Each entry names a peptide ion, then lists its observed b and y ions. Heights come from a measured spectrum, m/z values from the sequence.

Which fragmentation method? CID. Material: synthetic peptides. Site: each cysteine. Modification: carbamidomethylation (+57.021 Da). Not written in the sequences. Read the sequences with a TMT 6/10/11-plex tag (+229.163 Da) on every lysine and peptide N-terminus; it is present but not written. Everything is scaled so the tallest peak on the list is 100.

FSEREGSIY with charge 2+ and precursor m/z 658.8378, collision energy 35
295.165:6.1 = y2
375.211:21.2 = b4^2+
377.239:21.2 = b1
439.732:27.3 = b5^2+
464.271:18.2 = b2
468.243:18.2 = b6^2+
511.759:87.9 = b7^2+
568.261:100.0 = y5
593.313:60.6 = b3
724.362:60.6 = y6
749.414:6.1 = b4
853.405:12.1 = y7
940.437:57.6 = y8
1022.510:12.1 = b7
1135.594:9.1 = b8

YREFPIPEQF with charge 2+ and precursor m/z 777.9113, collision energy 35
294.145:8.0 = y2
393.234:2.0 = b1
461.753:9.0 = b5^2+
518.295:18.0 = b6^2+
520.240:44.0 = y4
549.335:6.0 = b2
566.821:11.0 = b7^2+
581.798:1.0 = y9^2+
631.343:54.0 = b8^2+
633.324:2.0 = y5
678.377:12.0 = b3
695.372:86.0 = b9^2+
730.377:6.0 = y6
825.446:14.0 = b4
877.445:7.0 = y7
922.498:3.0 = b5
1035.583:100.0 = b6
1162.589:2.0 = y9
1261.678:10.0 = b8

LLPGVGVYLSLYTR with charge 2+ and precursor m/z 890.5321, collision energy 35
343.254:31.0 = b1
439.230:2.0 = y3
456.338:42.0 = b2
552.314:2.0 = y4
553.391:1.0 = b3
610.413:6.0 = b4
639.346:5.0 = y5
662.867:2.0 = y12^2+
709.481:7.0 = b5
719.409:4.0 = y13^2+
752.430:3.0 = y6
766.502:5.0 = b6
865.571:14.0 = b7
915.493:6.0 = y7
1014.562:5.0 = y8
1028.634:4.0 = b8
1071.583:17.0 = y9
1141.718:3.0 = b9
1170.652:3.0 = y10
1227.673:6.0 = y11
1228.750:5.0 = b10
1324.726:100.0 = y12
1341.834:2.0 = b11
1437.810:23.0 = y13
1504.898:2.0 = b12
1605.945:2.0 = b13

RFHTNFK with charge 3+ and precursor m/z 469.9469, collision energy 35
193.639:8.0 = b1^2+
319.197:4.0 = y3^2+
335.703:64.0 = b3^2+
369.721:32.0 = y4^2+
376.276:76.0 = y1
386.271:32.0 = b1
438.250:24.0 = y5^2+
443.248:84.0 = b5^2+
516.782:40.0 = b6^2+
523.344:100.0 = y2
533.340:12.0 = b2
637.387:60.0 = y3
670.399:12.0 = b3
738.435:32.0 = y4
875.494:4.0 = y5

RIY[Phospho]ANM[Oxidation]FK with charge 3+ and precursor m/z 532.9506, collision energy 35
193.639:11.0 = b1^2+
250.181:7.0 = b2^2+
262.176:4.0 = y2^2+
335.693:9.0 = y3^2+
371.696:26.0 = b3^2+
376.276:97.0 = y1
386.271:9.0 = b1
392.715:3.0 = y4^2+
407.215:18.0 = b4^2+
428.233:2.0 = y5^2+
464.236:97.0 = b5^2+
499.355:5.0 = b2
523.344:100.0 = y2
537.754:19.0 = b6^2+
549.748:2.0 = y6^2+
606.290:21.0 = y7^2+
611.288:18.0 = b7^2+
670.380:15.0 = y3
742.385:3.0 = b3
784.422:4.0 = y4
813.422:13.0 = b4
855.460:3.0 = y5
927.465:19.0 = b5
1074.500:2.0 = b6
1098.489:1.0 = y6
1211.573:1.0 = y7

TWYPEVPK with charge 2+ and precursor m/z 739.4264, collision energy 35
331.218:10.0 = b1
376.276:18.0 = y1
399.750:4.0 = y5^2+
473.328:84.0 = y2
517.297:30.0 = b2
572.397:22.0 = y3
680.361:79.0 = b3
701.440:5.0 = y4
777.413:3.0 = b4
798.492:100.0 = y5
906.456:29.0 = b5
961.556:26.0 = y6
1005.524:42.0 = b6
1102.577:5.0 = b7
1147.635:13.0 = y7

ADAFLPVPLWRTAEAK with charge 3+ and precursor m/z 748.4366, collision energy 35
301.207:8.9 = b1
324.200:2.2 = y4^2+
376.276:26.7 = y1
416.234:54.4 = b2
447.313:25.6 = y2
452.774:5.6 = y6^2+
487.271:17.8 = b3
545.814:4.4 = y7^2+
576.355:16.7 = y3
602.356:2.2 = y8^2+
634.340:51.1 = b4
647.393:12.2 = y4
650.882:37.8 = y9^2+
700.417:16.7 = y10^2+
798.959:8.9 = b12^2+
805.485:33.3 = y12^2+
834.477:3.3 = b13^2+
844.477:5.6 = b6
879.019:14.4 = y13^2+
898.998:31.1 = b14^2+
904.541:4.4 = y6
914.538:100.0 = y14^2+
934.517:8.9 = b15^2+
943.545:35.5 = b7
972.051:28.9 = y15^2+
1040.598:2.2 = b8
1153.682:11.1 = b9
1300.757:8.9 = y9
1339.761:18.9 = b10
1399.826:1.1 = y10
1495.862:1.1 = b11
1496.879:10.0 = y11

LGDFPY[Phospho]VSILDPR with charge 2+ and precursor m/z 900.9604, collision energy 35
272.172:30.0 = y2
343.254:4.0 = b1
400.276:3.0 = b2
515.303:37.0 = b3
570.278:4.0 = y9^2+
613.367:3.0 = y5
643.813:2.0 = y10^2+
662.371:17.0 = b4
700.399:4.0 = y6
701.326:2.0 = y11^2+
729.837:5.0 = y12^2+
759.424:4.0 = b5
799.467:7.0 = y7
1002.453:2.0 = b6
1042.497:3.0 = y8
1101.522:4.0 = b7
1139.550:9.0 = y9
1188.554:3.0 = b8
1286.618:20.0 = y10
1301.638:2.0 = b9
1401.645:2.0 = y11
1414.722:3.0 = b10
1458.667:2.0 = y12
1529.749:100.0 = b11
1626.802:2.0 = b12

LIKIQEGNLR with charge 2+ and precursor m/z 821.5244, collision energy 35
288.203:9.0 = y2
343.254:21.0 = b1
358.688:2.0 = y6^2+
402.246:3.0 = y3
456.338:19.0 = b2
459.267:100.0 = y4
527.873:15.0 = b5^2+
588.310:19.0 = y5
592.394:22.0 = b6^2+
593.859:13.0 = y8^2+
620.905:14.0 = b7^2+
650.401:39.0 = y9^2+
677.927:72.0 = b8^2+
716.369:32.0 = y6
734.469:57.0 = b9^2+
829.453:29.0 = y7
926.680:26.0 = b4
1054.739:27.0 = b5
1183.781:92.0 = b6
1186.711:53.0 = y8
1240.803:5.0 = b7
1299.795:52.0 = y9
1354.846:20.0 = b8
1467.930:64.0 = b9

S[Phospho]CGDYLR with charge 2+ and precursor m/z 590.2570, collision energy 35
175.119:7.0 = y1
288.203:4.0 = y2
397.169:11.0 = b1
451.266:100.0 = y3
557.199:3.0 = b2
566.293:4.0 = y4
614.221:3.0 = b3
623.315:6.0 = y5
729.248:62.0 = b4
783.345:24.0 = y6
892.311:12.0 = b5
1005.395:13.0 = b6

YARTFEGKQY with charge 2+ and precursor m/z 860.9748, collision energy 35
393.234:7.0 = b1
464.271:6.0 = b2
499.269:2.0 = b6^2+
620.372:9.0 = b3
629.343:4.0 = y8^2+
664.862:6.0 = y9^2+
667.398:4.0 = y3
706.409:38.0 = b8^2+
721.419:4.0 = b4
724.419:80.0 = y4
770.438:100.0 = b9^2+
853.462:17.0 = y5
868.488:6.0 = b5
997.530:69.0 = b6
1000.530:12.0 = y6
1054.552:4.0 = b7
1101.578:19.0 = y7
1257.679:3.0 = y8
1328.716:5.0 = y9
1411.810:2.0 = b8

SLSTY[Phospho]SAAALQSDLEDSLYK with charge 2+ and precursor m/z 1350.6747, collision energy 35
376.276:4.0 = y1
430.286:17.0 = b2
517.318:7.0 = b3
539.339:24.0 = y2
618.366:6.0 = b4
652.423:8.0 = y3
713.867:2.0 = y10^2+
739.455:100.0 = y4
805.927:3.0 = y12^2+
841.446:2.0 = y13^2+
854.482:23.0 = y5
861.396:9.0 = b5
920.481:3.0 = y15^2+
948.428:8.0 = b6
983.525:22.0 = y6
1019.465:24.0 = b7
1041.995:2.0 = y16^2+
1090.502:49.0 = b8
1092.519:2.0 = y17^2+
1096.609:75.0 = y7
1136.035:5.0 = y18^2+
1161.539:62.0 = b9
1192.577:7.0 = y19^2+
1211.636:30.0 = y8
1274.623:64.0 = b10
1298.668:60.0 = y9
1402.682:25.0 = b11
1426.726:43.0 = y10
1489.714:7.0 = b12
1539.810:55.0 = y11
1604.741:41.0 = b13
1610.848:40.0 = y12
1681.885:25.0 = y13
1717.825:9.0 = b14
1752.922:9.0 = y14
1839.954:10.0 = y15
1846.867:12.0 = b15
1961.894:45.0 = b16